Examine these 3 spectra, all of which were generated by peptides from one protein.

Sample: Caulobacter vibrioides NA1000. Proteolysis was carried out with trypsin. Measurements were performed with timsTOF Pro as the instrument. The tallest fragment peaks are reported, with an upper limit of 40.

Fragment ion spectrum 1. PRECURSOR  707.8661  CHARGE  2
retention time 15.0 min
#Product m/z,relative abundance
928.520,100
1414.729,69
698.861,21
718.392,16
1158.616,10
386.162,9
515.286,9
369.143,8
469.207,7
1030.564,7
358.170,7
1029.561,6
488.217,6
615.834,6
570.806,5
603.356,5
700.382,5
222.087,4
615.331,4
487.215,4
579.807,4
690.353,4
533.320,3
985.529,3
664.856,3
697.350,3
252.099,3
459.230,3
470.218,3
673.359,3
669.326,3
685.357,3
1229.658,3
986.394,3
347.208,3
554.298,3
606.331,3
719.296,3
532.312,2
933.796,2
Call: ANAETPLDAK[Carbamidomethyl]TAR
Est. probability: 90%
Next best: none in contention
Fragment ions: 928.52: y8, 1414.73: precursor, 698.86: precursor-H2O(2+), 718.39: y6, 1158.62: y10, 386.16: b4, 515.29: y9(2+), 369.14: b4-NH3, 469.21: b5-H2O, 1030.56: y9 iso1, 358.17: a4, 1029.56: y9, 570.81: y10-H2O(2+), 603.36: y5, 700.38: y6-H2O, 615.33: y11(2+), 487.22: b5, 579.81: y10(2+), 697.35: b7, 1229.66: y11, 347.21: y3, 606.33: y11-H2O(2+), 532.31: y4

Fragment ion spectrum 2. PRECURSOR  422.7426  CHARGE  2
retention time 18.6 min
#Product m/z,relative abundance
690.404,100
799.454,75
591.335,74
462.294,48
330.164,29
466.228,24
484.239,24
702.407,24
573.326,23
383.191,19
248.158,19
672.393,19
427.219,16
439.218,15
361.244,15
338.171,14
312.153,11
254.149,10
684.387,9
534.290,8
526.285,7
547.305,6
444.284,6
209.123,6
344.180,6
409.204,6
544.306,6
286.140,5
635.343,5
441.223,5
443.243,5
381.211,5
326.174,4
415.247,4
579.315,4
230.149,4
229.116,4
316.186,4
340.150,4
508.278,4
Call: [Carbamidomethyl]-PVETLTK
Est. probability: 85%
Next best: none in contention
Fragment ions: 690.40: y6, 591.34: y5, 462.29: y4, 330.16: int VET, 466.23: b4-H2O, 484.24: b4, 573.33: y5-H2O, 383.19: b3, 248.16: y2, 672.39: y6-H2O, 361.24: y3, 312.15: int VET-H2O, 254.15: b2, 444.28: y4-H2O, 344.18: int ETL, 579.32: b5-H2O, 230.15: y2-H2O, 229.12: int VE, 316.19: int TLT

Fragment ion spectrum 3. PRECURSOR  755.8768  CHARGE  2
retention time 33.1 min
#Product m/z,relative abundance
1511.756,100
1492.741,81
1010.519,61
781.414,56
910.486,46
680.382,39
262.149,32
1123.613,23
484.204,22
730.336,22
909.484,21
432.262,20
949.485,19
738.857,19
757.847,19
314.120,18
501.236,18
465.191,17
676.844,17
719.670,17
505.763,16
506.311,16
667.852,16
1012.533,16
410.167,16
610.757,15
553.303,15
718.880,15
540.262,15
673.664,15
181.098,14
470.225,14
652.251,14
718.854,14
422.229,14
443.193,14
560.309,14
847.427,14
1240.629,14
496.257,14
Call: GTNDLTQTTFGISR
Est. probability: 99%
Next best: none in contention
Fragment ions: 1010.52: y9, 781.41: y7, 680.38: y6, 262.15: y2, 1123.61: y10, 484.20: b5-NH3, 730.34: b7, 909.48: y8, 432.26: y4, 501.24: b5, 676.84: y12(2+), 505.76: y9(2+), 553.30: y10-H2O(2+), 718.85: y13-NH3(2+)

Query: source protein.
Pyruvate, phosphate dikinase (CCNA_01538, A0A0H3C7L8).

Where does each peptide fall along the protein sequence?
PVETLTK (2-8), ANAETPLDAKTAR (558-570), GTNDLTQTTFGISR (786-799).

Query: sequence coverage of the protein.
4% (34 of 896 residues).